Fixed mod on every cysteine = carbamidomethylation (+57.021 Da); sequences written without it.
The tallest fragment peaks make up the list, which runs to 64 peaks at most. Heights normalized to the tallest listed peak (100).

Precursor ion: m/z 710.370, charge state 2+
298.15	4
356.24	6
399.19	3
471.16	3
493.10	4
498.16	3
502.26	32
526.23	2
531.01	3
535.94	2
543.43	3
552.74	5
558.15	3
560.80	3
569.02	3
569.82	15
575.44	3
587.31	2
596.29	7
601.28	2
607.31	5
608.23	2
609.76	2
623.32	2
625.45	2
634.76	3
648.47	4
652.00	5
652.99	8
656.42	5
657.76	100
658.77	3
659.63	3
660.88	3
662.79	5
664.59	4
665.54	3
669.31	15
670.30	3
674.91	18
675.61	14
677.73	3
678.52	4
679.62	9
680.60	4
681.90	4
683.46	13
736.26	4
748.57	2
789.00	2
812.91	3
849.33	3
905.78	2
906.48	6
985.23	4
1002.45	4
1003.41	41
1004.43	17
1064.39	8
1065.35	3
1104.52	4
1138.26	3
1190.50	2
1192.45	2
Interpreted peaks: 1003.41 y(10), 502.26 y(10) 2+, 1004.43 y(10) 13C, 652.99 y(13) 2+, 1064.39 b(10), 906.48 y(9), 356.24 y(4), 607.31 y(6), 736.26 y(7), 298.15 b(3)-H2O, 1104.52 y(11), 471.16 y(5), 399.19 b(4)-H2O, 1065.35 b(10) 13C, 849.33 y(8), 608.23 y(6) 13C, 1190.50 b(12)-H2O
Rank 1: DLSTPGLEK[Label:13C(6)15N(2)]DSGGK[Label:13C(6)15N(2)] - 99%
Mods: a heavy SILAC label on K9 and a heavy SILAC label on K14
Chemical formula: C46[13C]12H98N12[15N]4O24
Monoisotopic mass: 1418.7224 Da
Organism: Homo sapiens
Neutral mass: 1418.725 Da
Order not shown by the fragments: L2-S3, S11-K14

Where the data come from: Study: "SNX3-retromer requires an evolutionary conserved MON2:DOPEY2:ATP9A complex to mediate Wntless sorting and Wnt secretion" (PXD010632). This sample is of Homo sapiens origin. Conditions of this sample: strain: RPE-1; material: cell lysate; extract: GFP nanotrap immunoprecipitation; silac channels: GFP (light), GFP-SNX3 (medium), GFP-SNX12 (heavy). The digestion used trypsin. Fragmentation: CID; instrument: LTQ Orbitrap Velos. Low-resolution MS/MS; allow 0.5 m/z on fragment masses.